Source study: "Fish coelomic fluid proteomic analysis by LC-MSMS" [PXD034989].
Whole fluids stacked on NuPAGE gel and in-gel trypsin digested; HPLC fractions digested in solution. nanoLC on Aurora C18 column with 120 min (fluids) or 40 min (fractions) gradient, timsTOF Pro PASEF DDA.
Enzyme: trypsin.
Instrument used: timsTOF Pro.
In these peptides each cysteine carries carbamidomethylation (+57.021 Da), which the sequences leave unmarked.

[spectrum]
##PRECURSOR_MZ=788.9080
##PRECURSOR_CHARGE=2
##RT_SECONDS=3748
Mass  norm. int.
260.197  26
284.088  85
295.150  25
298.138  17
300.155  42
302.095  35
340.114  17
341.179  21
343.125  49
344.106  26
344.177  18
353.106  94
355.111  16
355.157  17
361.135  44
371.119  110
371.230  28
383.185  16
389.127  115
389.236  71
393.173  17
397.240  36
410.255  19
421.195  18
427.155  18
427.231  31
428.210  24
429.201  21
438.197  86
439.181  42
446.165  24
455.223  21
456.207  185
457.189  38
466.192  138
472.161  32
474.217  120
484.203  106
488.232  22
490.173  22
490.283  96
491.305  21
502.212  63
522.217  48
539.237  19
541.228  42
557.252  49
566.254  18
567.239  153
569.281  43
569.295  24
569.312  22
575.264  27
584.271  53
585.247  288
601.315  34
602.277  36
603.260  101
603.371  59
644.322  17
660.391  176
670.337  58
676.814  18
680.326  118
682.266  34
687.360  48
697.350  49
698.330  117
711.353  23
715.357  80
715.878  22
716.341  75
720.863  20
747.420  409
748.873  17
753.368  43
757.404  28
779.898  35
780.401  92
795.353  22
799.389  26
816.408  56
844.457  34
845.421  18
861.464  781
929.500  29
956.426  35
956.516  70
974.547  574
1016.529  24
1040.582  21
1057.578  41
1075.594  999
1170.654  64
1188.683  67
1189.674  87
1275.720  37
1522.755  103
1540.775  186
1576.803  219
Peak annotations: 260.197 = y2, 284.088 = b3-H2O, 302.095 = b3, 361.135 = a4, 371.119 = b4-H2O, 371.230 = y3-H2O, 389.127 = b4, 389.236 = y3, 474.217 = a5, 484.203 = b5-H2O, 490.283 = y4, 502.212 = b5, 575.264 = a6, 585.247 = b6-H2O, 603.260 = b6, 603.371 = y5, 660.391 = y6, 687.360 = y13-NH3^2+, 698.330 = b7-H2O, 715.878 = y14-NH3^2+, 716.341 = b7, 747.420 = y7, 779.898 = precursor-H2O^2+, 780.401 = precursor-NH3^2+, 861.464 = y8, 956.426 = b10-H2O, 974.547 = y9, 1057.578 = y10-H2O, 1075.594 = y10, 1170.654 = y11-H2O, 1188.683 = y11, 1275.720 = y12, 1576.803 = precursor
Leading candidate: EGDSLTLNSGLTEIK
Confidence in the match: 0.99
Mods: none
Chemical formula: C66H113N17O27
Theoretical neutral mass: 1575.7992 Da
Precursor mass error: +1.4 ppm
Intensity explained: 64%
Bonds covered: 11 of 14
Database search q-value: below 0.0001
Stretches of unproven order: E1-D3, I14-K15